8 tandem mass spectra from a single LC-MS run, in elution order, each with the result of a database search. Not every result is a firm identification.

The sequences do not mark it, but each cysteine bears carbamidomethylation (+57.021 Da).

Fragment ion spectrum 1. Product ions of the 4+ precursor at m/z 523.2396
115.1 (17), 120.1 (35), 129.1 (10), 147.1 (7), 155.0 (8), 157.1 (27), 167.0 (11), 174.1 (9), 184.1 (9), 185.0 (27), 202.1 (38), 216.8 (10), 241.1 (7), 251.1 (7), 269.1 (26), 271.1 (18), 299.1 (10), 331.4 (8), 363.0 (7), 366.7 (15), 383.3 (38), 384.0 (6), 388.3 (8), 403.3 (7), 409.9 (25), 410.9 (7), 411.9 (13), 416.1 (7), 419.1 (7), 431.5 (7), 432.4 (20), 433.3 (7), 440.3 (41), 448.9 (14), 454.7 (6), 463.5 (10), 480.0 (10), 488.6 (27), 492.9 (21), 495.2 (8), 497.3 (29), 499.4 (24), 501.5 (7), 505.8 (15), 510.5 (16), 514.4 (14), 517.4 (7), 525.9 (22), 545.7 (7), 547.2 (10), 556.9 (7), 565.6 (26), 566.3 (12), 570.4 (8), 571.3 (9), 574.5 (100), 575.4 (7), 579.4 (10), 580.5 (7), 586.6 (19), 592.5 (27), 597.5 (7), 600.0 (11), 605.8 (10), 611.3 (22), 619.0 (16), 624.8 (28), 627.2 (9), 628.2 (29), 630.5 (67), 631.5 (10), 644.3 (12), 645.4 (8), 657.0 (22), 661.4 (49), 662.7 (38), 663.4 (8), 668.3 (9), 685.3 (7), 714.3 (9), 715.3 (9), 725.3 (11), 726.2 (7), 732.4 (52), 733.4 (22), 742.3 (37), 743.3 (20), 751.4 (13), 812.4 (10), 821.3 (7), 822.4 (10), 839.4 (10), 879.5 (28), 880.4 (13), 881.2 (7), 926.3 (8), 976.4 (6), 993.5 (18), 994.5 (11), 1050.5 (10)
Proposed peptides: not identified

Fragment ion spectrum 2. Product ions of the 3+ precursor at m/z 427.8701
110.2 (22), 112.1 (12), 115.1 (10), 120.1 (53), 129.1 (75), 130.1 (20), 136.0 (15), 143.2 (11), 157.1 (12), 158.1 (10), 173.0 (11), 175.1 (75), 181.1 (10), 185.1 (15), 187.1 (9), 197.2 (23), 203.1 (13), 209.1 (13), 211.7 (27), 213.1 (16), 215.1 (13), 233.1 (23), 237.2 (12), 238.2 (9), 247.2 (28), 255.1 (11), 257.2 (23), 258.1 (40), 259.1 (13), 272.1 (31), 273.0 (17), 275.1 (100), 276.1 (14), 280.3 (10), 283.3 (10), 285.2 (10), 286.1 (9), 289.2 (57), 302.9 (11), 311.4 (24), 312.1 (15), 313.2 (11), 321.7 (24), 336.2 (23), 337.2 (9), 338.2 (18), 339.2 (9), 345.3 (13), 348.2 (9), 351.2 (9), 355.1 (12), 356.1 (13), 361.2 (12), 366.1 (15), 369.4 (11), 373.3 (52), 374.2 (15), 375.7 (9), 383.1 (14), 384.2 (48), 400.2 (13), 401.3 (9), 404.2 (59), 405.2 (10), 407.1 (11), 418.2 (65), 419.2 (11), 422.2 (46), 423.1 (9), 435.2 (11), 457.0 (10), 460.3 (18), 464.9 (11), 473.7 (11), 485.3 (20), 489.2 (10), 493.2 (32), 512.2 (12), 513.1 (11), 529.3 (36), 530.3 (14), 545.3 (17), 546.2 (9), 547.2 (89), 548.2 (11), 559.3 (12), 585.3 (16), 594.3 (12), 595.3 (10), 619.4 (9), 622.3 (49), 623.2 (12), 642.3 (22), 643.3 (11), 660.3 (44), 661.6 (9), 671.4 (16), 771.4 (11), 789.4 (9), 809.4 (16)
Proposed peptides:
  HHFAELEENR	0.98
Peaks accounted for:
  275.1 b2
  547.2 y4
  175.1 y1
  418.2 y3
  404.2 b3-H2O
  289.2 y2
  120.1 immonium F
  622.3 b5
  660.3 y5
  493.2 b4
  247.2 b4(2+) or a2
  400.2 y3-H2O
  623.2 b5 isotope
  157.1 y1-H2O
  548.2 y4 isotope
  419.2 y3 isotope
  405.2 b3-H2O isotope
  789.4 y6

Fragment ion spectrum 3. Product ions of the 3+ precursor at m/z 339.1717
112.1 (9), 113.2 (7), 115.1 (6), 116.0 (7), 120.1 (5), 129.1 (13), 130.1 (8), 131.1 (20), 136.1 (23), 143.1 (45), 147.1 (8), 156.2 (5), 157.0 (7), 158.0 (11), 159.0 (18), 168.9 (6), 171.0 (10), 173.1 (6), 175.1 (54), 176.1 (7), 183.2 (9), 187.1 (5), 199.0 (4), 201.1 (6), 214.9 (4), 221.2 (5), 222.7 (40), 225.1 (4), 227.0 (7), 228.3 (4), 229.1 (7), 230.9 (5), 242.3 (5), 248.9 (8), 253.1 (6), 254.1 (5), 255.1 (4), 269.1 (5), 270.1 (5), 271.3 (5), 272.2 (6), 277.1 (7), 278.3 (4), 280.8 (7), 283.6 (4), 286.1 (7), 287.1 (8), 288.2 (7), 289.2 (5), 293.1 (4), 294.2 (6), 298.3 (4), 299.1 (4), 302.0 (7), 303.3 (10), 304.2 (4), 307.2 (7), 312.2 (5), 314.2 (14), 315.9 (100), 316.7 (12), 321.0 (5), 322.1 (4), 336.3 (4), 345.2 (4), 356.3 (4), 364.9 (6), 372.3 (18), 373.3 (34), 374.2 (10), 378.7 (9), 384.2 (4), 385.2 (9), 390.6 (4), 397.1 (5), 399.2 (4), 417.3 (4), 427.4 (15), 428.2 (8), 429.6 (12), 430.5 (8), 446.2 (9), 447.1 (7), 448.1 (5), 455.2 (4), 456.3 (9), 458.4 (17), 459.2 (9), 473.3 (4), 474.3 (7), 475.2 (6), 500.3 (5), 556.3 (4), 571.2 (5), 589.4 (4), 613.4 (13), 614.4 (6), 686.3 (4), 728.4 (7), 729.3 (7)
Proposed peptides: no peptide assigned

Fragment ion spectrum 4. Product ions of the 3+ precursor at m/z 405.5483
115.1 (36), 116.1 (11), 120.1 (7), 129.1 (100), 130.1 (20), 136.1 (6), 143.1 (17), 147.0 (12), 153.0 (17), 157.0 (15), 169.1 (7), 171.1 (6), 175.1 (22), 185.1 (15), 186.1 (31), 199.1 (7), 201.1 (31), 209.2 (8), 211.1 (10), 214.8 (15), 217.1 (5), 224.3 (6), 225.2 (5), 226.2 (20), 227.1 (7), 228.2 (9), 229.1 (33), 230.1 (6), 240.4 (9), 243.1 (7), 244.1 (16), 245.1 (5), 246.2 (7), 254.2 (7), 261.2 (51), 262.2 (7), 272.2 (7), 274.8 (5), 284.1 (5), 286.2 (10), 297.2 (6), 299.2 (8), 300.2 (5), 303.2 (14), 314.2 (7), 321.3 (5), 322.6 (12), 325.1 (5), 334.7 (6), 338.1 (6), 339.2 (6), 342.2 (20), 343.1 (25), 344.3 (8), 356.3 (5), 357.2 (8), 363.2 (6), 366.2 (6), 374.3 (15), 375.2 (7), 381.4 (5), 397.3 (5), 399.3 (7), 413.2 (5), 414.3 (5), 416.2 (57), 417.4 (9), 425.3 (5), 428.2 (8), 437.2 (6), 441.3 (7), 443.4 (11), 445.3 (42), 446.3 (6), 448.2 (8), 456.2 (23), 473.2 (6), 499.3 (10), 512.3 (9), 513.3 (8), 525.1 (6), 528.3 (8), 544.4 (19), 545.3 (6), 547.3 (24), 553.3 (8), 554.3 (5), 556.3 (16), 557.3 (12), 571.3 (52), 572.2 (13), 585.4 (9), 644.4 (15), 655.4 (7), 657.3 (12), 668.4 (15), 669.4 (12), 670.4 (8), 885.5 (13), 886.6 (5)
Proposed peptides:
  ARDLDPMLQR	0.99
Peaks accounted for:
  416.2 y3
  571.3 b5
  115.1 b2(2+)
  229.1 b4(2+)
  343.1 b3
  547.3 y4
  456.2 b4
  175.1 y1
  668.4 b6
  644.4 y5
  303.2 y2
  322.6 y5(2+)
  286.2 b5(2+) or y2-NH3
  211.1 b2-NH3
  417.4 y3 isotope
  228.2 b2
  553.3 b5-H2O
  334.7 b6(2+)

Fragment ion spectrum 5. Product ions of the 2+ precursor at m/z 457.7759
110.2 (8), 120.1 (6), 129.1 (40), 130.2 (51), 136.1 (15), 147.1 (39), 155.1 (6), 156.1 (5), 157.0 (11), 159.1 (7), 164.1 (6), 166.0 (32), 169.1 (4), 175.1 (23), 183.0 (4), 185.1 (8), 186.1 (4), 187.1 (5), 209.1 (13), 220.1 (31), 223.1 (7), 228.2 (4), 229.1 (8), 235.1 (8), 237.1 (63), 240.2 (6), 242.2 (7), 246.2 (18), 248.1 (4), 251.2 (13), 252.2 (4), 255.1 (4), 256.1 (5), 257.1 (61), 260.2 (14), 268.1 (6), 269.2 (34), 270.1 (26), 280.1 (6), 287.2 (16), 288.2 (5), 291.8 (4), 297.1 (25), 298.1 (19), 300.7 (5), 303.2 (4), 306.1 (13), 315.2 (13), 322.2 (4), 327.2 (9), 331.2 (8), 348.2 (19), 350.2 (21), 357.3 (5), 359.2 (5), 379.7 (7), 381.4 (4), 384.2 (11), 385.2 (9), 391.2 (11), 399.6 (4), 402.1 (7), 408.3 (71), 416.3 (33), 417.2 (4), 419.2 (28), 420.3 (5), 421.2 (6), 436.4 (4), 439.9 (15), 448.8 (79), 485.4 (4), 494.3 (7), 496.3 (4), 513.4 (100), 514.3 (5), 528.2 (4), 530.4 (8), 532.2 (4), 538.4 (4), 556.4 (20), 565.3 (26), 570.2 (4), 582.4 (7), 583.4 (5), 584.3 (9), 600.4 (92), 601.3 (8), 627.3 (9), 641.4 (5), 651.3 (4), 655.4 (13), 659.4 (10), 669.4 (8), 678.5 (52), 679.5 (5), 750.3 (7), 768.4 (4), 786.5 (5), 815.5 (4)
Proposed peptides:
  VHLAYAIK	0.98
Peaks accounted for:
  448.8 p-H2O(2+)
  408.3 y7(2+)
  237.1 b2
  678.5 y6
  129.1 y1-H2O
  147.1 y1
  565.3 y5
  350.2 b3
  556.4 a5
  136.1 immonium Y
  260.2 y2
  655.4 b6
  209.1 a2
  584.3 b5
  627.3 a6
  110.2 immonium H
  331.2 y3
  242.2 y2-H2O
  494.3 y4
  750.3 b7-H2O
  421.2 b4
  679.5 y6 isotope
  768.4 b7
  322.2 a3
  815.5 y7

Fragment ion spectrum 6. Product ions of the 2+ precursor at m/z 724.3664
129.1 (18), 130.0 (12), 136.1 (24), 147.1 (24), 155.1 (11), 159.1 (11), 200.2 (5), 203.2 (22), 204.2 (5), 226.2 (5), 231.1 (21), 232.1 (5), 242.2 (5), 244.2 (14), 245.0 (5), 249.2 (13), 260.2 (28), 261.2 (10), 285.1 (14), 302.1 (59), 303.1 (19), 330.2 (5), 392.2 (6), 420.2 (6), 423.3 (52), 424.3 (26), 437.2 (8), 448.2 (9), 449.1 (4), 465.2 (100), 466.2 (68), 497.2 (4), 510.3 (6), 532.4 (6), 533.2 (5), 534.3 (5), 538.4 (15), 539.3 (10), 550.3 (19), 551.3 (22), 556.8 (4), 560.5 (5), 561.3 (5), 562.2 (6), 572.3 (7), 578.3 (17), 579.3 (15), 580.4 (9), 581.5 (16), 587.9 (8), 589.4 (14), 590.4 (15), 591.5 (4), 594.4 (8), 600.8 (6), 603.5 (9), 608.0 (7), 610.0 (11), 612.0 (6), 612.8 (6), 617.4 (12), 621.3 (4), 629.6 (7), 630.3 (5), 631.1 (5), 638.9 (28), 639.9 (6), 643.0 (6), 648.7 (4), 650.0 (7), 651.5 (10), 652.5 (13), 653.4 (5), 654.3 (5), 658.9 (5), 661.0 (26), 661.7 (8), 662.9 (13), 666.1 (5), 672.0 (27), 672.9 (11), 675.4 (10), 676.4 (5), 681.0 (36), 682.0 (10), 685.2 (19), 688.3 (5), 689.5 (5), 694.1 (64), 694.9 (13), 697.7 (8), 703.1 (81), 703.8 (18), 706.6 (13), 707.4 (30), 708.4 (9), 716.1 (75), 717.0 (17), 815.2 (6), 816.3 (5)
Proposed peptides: none found

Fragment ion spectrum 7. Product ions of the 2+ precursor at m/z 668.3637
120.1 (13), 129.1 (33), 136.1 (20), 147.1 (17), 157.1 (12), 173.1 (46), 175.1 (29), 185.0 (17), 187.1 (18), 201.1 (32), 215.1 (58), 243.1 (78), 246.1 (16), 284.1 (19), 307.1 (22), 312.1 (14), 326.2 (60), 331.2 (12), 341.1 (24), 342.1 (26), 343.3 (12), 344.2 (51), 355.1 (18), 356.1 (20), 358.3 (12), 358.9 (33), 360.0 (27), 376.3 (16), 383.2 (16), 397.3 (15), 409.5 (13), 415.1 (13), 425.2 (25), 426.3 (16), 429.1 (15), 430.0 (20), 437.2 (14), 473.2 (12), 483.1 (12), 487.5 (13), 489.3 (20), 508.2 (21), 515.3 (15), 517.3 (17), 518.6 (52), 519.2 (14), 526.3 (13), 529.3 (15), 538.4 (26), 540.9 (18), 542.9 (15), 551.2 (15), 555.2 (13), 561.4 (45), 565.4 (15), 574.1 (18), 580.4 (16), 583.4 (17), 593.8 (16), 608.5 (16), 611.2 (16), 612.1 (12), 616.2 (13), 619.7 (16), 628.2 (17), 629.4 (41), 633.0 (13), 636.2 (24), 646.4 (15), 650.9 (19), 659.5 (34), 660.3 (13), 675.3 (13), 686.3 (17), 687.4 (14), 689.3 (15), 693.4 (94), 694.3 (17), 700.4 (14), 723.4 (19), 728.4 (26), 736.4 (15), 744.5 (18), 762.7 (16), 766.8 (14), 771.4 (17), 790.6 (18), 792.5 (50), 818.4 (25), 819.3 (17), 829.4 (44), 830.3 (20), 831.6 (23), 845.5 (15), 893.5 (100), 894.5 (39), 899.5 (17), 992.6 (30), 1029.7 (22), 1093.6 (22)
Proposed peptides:
  LETVTVGM[Oxidation]LGTAK	0.99
Peaks accounted for:
  893.5 y9
  693.4 y7
  243.1 b2
  326.2 b3-H2O
  215.1 a2
  344.2 b3
  792.5 y8
  829.4 b8-H2O
  894.5 y9 isotope
  659.5 p-H2O(2+)
  129.1 y1-H2O
  992.6 y10
  425.2 b4-H2O
  1093.6 y11
  830.3 b8-H2O isotope
  489.3 y5
  147.1 y1
  694.3 y7 isotope
  376.3 y4
  700.4 b7
  526.3 b5-H2O

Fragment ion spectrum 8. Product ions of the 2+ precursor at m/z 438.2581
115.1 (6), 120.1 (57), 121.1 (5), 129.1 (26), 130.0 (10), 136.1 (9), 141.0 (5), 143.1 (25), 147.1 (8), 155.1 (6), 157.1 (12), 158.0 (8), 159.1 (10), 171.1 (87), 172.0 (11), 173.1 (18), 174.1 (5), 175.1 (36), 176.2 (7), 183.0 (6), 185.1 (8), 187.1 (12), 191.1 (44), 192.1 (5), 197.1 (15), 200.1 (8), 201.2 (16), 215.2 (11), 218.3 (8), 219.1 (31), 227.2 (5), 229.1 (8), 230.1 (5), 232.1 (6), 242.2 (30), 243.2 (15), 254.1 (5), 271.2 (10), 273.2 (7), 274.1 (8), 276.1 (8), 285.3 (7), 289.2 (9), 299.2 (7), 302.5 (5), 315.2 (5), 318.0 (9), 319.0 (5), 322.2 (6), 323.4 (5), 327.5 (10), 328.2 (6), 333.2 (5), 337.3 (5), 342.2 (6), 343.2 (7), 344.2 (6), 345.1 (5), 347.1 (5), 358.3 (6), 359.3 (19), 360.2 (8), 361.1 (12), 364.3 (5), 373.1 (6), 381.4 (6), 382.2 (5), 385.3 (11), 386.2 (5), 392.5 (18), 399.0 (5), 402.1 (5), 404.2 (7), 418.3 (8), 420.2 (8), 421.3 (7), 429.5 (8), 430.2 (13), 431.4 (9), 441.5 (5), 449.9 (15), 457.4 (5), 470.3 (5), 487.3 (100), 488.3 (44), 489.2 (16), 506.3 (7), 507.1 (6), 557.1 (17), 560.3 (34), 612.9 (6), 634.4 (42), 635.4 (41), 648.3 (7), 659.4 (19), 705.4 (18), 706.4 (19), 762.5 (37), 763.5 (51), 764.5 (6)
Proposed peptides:
  LGAFGAAIR	0.98
Peaks accounted for:
  487.3 y5
  171.1 b2
  120.1 immonium F
  488.3 y5 isotope
  634.4 y6
  762.5 y8
  175.1 y1
  242.2 b3
  143.1 a2
  359.3 y3
  705.4 y7
  430.2 y4
  157.1 y1-H2O
  271.2 y2-NH3
  342.2 y3-NH3
  470.3 y5-NH3

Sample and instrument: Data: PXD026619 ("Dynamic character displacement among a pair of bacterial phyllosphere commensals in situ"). The study covers Rhizobium sp. Leaf68 and Sphingomonas sp. Leaf257. Enzyme used for proteolysis: trypsin. The measurements used Orbitrap Fusion as the mass spectrometer and HCD for fragmentation. Fragments were measured at unit resolution, so match them within 0.5 m/z.